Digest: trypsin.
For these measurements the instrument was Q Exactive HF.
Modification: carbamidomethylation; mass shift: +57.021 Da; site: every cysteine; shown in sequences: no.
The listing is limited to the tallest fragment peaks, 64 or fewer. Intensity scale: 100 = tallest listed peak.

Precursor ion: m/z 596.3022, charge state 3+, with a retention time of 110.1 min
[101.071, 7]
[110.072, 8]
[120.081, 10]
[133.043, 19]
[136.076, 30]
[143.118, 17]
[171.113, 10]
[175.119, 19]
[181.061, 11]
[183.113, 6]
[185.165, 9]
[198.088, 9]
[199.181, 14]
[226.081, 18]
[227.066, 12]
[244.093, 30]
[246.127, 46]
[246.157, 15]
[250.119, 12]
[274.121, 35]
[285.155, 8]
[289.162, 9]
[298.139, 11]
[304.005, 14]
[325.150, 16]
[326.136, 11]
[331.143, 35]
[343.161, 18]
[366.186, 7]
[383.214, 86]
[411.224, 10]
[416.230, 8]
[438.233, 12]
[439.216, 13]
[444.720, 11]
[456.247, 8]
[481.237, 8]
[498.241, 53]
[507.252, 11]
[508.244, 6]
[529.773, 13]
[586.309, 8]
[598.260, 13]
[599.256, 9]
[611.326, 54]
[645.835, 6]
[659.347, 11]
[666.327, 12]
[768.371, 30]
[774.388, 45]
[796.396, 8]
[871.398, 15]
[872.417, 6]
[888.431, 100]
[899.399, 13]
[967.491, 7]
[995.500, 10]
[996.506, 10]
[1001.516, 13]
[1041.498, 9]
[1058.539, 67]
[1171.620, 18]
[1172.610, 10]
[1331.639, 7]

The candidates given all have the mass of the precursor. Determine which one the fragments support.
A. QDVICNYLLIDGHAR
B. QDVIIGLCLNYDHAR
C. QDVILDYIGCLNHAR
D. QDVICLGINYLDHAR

Choose D, QDVICLGINYLDHAR. Tally of matched b and y ions: 10 for A, 11 for B, 8 for C and 18 for D.

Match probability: 99%
Assignments:
101.071  a(1)
110.072  immonium H
133.043  immonium C(cam)
136.076  immonium Y
143.118  internal-LG-CO
171.113  internal-LG
175.119  y(1)
226.081  b(2)-H2O
227.066  b(2)-NH3
244.093  b(2)
246.127  internal-IC-CO
246.157  y(2)
274.121  internal-IC
285.155  internal-GIN
325.150  b(3)-H2O
326.136  b(3)-NH3
331.143  internal-CLG
343.161  b(3)
366.186  y(3)-NH3
383.214  y(3)
438.233  b(4)-H2O
439.216  b(4)-NH3
444.720  y(7)++
456.247  b(4)
498.241  y(4)
529.773  y(9)++
586.309  y(10)++
598.260  b(5)-H2O
611.326  y(5)
666.327  y(11)++
768.371  b(7)-H2O
774.388  y(6)
871.398  y(7)-NH3
888.431  y(7)
995.500  b(9)-H2O
996.506  b(9)-H2O isotope
1001.516  y(8)
1058.539  y(9)
1171.620  y(10)
1331.639  y(11)